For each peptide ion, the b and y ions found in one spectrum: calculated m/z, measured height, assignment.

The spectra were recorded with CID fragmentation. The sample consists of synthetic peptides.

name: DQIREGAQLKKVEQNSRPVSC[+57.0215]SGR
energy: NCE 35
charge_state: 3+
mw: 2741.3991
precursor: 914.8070
mz_values: [513.2780, 566.2351, 624.2991, 642.3206, 683.8937, 688.8204, 738.3546, 748.4150, 762.3563, 770.3792, 802.4021, 812.4443, 866.4496, 869.4658, 898.4377, 987.0209, 991.0323, 1011.5218, 1022.5394, 1051.0502, 1115.5715, 1139.6167, 1247.5909, 1267.7117, 1284.6510, 1495.8228]
intensity_values: [8, 8, 100, 8, 17, 8, 25, 8, 100, 17, 33, 25, 33, 33, 42, 8, 42, 25, 8, 58, 50, 25, 17, 8, 33, 33]
annotation: ["b(4)", "y(5)", "y(11)^2", "b(5)", "b(12)^2", "y(12)^2", "y(13)^2", "b(13)^2", "y(7)", "b(7)", "y(14)^2", "b(14)^2", "y(15)^2", "b(15)^2", "b(8)", "y(17)^2", "b(17)^2", "b(9)", "y(18)^2", "y(19)^2", "y(20)^2", "b(10)", "y(11)", "b(11)", "b(23)^2", "b(13)"]

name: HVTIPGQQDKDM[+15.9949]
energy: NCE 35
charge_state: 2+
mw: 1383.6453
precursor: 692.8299
mz_values: [237.1346, 281.0802, 338.1823, 409.1751, 451.2664, 467.7004, 524.2021, 548.3191, 552.7935, 574.7662, 605.3406, 610.3069, 624.3005, 652.2607, 733.3992, 837.3407, 861.4577, 934.3935, 976.4847, 1047.4775, 1104.5796, 1148.5253, 1247.5936]
intensity_values: [21, 1, 6, 5, 14, 5, 4, 1, 1, 2, 2, 21, 7, 8, 2, 3, 3, 100, 5, 9, 3, 44, 4]
annotation: ["b(2)", "y(2)", "b(3)", "y(3)", "b(4)", "y(8)^2", "y(4)", "b(5)", "b(10)^2", "y(10)^2", "b(6)", "b(11)^2", "y(11)^2", "y(5)", "b(7)", "y(7)", "b(8)", "y(8)", "b(9)", "y(9)", "b(10)", "y(10)", "y(11)"]

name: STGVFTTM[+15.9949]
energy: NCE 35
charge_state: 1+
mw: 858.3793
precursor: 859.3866
mz_values: [267.1009, 345.1768, 368.1486, 492.2453, 515.2170, 593.2930, 614.2854, 671.3069, 694.3406, 772.3546]
intensity_values: [11, 4, 43, 17, 100, 32, 14, 42, 35, 4]
annotation: ["y(2)", "b(4)", "y(3)", "b(5)", "y(4)", "b(6)", "y(5)", "y(6)", "b(7)", "y(7)"]

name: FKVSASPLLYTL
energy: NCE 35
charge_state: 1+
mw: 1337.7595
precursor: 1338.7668
mz_values: [533.3082, 620.3402, 622.3810, 719.4338, 806.4658, 830.4771, 943.5612, 964.5350, 1063.6034, 1106.6245, 1191.6984, 1207.6721]
intensity_values: [2, 9, 2, 25, 9, 12, 64, 3, 2, 100, 1, 57]
annotation: ["b(5)", "b(6)", "y(5)", "y(6)", "y(7)", "b(8)", "b(9)", "y(9)", "y(10)", "b(10)", "y(11)", "b(11)"]

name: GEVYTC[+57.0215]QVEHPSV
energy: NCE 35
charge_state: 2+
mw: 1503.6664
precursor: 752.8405
mz_values: [286.1397, 302.1711, 439.2299, 449.2031, 528.7426, 550.2507, 568.2725, 610.2742, 650.7850, 659.8085, 667.3409, 694.3010, 710.2814, 724.3297, 795.3995, 838.3400, 937.4084, 955.4302, 1056.4779, 1066.4509, 1203.5099, 1219.5413]
intensity_values: [4, 8, 10, 3, 2, 7, 12, 100, 5, 13, 14, 10, 3, 2, 5, 6, 10, 16, 18, 18, 18, 9]
annotation: ["b(3)", "y(3)", "y(4)", "b(4)", "y(9)^2", "b(5)", "y(5)", "y(10)^2", "b(11)^2", "y(11)^2", "y(6)", "b(12)^2", "b(6)", "y(12)^2", "y(7)", "b(7)", "b(8)", "y(8)", "y(9)", "b(9)", "b(10)", "y(10)"]

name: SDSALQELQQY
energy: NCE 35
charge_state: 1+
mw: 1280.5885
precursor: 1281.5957
mz_values: [438.1983, 474.2195, 551.2824, 602.2780, 680.3250, 731.3206, 808.3835, 844.4047, 921.4677, 972.4633, 992.5048, 1079.5367, 1100.5219]
intensity_values: [2, 3, 2, 6, 8, 26, 17, 54, 7, 60, 1, 4, 100]
annotation: ["y(3)", "b(5)", "y(4)", "b(6)", "y(5)", "b(7)", "y(6)", "b(8)", "y(7)", "b(9)", "y(8)", "y(9)", "b(10)"]

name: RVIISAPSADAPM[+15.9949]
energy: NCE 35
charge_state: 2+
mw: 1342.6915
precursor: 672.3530
mz_values: [263.1060, 334.1431, 369.2609, 449.1701, 482.3449, 520.2072, 541.3036, 569.3770, 589.8300, 607.2392, 640.4141, 704.2920, 737.4669, 775.3291, 824.4988, 862.3611, 895.5359, 975.4452, 1010.5629, 1081.6000, 1088.5293]
intensity_values: [42, 6, 5, 2, 14, 1, 2, 8, 4, 1, 52, 48, 1, 6, 3, 14, 8, 7, 12, 100, 1]
annotation: ["y(2)", "y(3)", "b(3)", "y(4)", "b(4)", "y(5)", "b(11)^2", "b(5)", "b(12)^2", "y(6)", "b(6)", "y(7)", "b(7)", "y(8)", "b(8)", "y(9)", "b(9)", "y(10)", "b(10)", "b(11)", "y(11)"]

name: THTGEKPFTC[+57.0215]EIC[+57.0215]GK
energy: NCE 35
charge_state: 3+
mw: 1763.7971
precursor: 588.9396
mz_values: [239.1139, 340.1616, 364.1649, 477.2490, 526.2256, 556.2492, 580.2637, 606.2916, 620.2966, 654.3206, 684.8179, 713.3287, 763.8525, 766.3222, 781.3423, 809.8531, 832.3820, 867.3699, 1111.4911]
intensity_values: [18, 3, 2, 3, 5, 7, 4, 2, 4, 1, 1, 42, 100, 4, 1, 3, 1, 3, 6]
annotation: ["b(2)", "b(3)", "y(3)", "y(4)", "b(5)", "y(9)^2", "b(10)^2", "y(5)", "y(10)^2", "b(6)", "y(11)^2", "y(12)^2", "y(13)^2", "y(6)", "b(13)^2", "b(14)^2", "y(14)^2", "y(7)", "y(9)"]

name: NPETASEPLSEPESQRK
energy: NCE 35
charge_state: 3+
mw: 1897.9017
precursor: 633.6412
mz_values: [212.1030, 324.1772, 341.1456, 372.7036, 442.1932, 480.7409, 513.2303, 518.3045, 537.2829, 585.8093, 600.2624, 650.3306, 693.8466, 729.3050, 744.3999, 779.8890, 826.3577, 844.4103, 892.9367, 960.4745]
intensity_values: [3, 4, 4, 8, 4, 2, 3, 1, 1, 37, 2, 16, 72, 51, 7, 100, 2, 29, 2, 1]
annotation: ["b(2)", "y(5)^2", "b(3)", "y(6)^2", "b(4)", "y(8)^2", "b(5)", "y(4)", "y(9)^2", "y(10)^2", "b(6)", "y(11)^2", "y(12)^2", "b(7)", "y(6)", "y(14)^2", "b(8)", "y(15)^2", "y(16)^2", "y(8)"]

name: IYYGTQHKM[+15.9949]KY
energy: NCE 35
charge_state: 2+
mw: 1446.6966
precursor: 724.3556
mz_values: [277.1547, 310.1761, 440.2180, 457.2115, 496.2534, 497.2395, 504.7502, 569.7711, 585.3065, 586.2819, 598.2871, 633.8186, 667.8135, 863.4046, 951.4717, 991.4996, 1008.4931, 1138.5350, 1171.5564]
intensity_values: [16, 6, 6, 14, 34, 4, 4, 16, 16, 38, 14, 100, 36, 8, 4, 34, 16, 4, 20]
annotation: ["b(2)", "y(2)", "b(3)", "y(3)", "b(8)^2", "b(4)", "y(8)^2", "b(9)^2", "y(4)", "y(9)^2", "b(5)", "b(10)^2", "y(10)^2", "b(7)", "y(7)", "b(8)", "y(8)", "b(9)", "y(9)"]

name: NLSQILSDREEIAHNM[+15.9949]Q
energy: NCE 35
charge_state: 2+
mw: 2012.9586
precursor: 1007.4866
mz_values: [294.1118, 408.1548, 443.2249, 494.2137, 545.2137, 556.3090, 616.2508, 643.3228, 669.3930, 729.3348, 729.8357, 735.3834, 756.4250, 786.3777, 803.9128, 850.4070, 858.3774, 860.9343, 871.4520, 893.9230, 934.4520, 950.4651, 987.4200, 1027.5531, 1143.5211, 1156.5957, 1258.5481, 1285.6383, 1345.5801, 1398.7223, 1458.6642, 1469.7594, 1571.7483, 1606.8184, 1720.8613, 1786.8389]
intensity_values: [1, 15, 3, 2, 31, 9, 38, 1, 8, 20, 5, 2, 2, 6, 30, 7, 8, 81, 16, 20, 57, 6, 4, 7, 37, 14, 11, 52, 26, 100, 18, 95, 5, 42, 5, 1]
annotation: ["y(2)", "y(3)", "b(4)", "y(8)^2", "y(4)", "b(5)", "y(5)", "b(11)^2", "b(6)", "y(6)", "y(12)^2", "b(13)^2", "b(7)", "y(13)^2", "b(14)^2", "y(14)^2", "y(7)", "b(15)^2", "b(8)", "y(15)^2", "b(16)^2", "y(16)^2", "y(8)", "b(9)", "y(9)", "b(10)", "y(10)", "b(11)", "y(11)", "b(12)", "y(12)", "b(13)", "y(13)", "b(14)", "b(15)", "y(15)"]

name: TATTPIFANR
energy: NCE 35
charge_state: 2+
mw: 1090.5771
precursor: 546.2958
mz_values: [173.0921, 175.1190, 274.1397, 289.1619, 359.2057, 360.1990, 375.1874, 409.7296, 460.2534, 472.2402, 495.7720, 507.2674, 585.3243, 620.3515, 717.4042, 732.3926, 803.4298, 818.4519, 917.4727, 919.4996]
intensity_values: [8, 4, 7, 4, 24, 6, 14, 6, 16, 2, 4, 11, 3, 3, 100, 2, 1, 18, 1, 28]
annotation: ["b(2)", "y(1)", "b(3)", "y(2)", "y(6)^2", "y(3)", "b(4)", "y(7)^2", "y(8)^2", "b(5)", "y(9)^2", "y(4)", "b(6)", "y(5)", "y(6)", "b(7)", "b(8)", "y(7)", "b(9)", "y(8)"]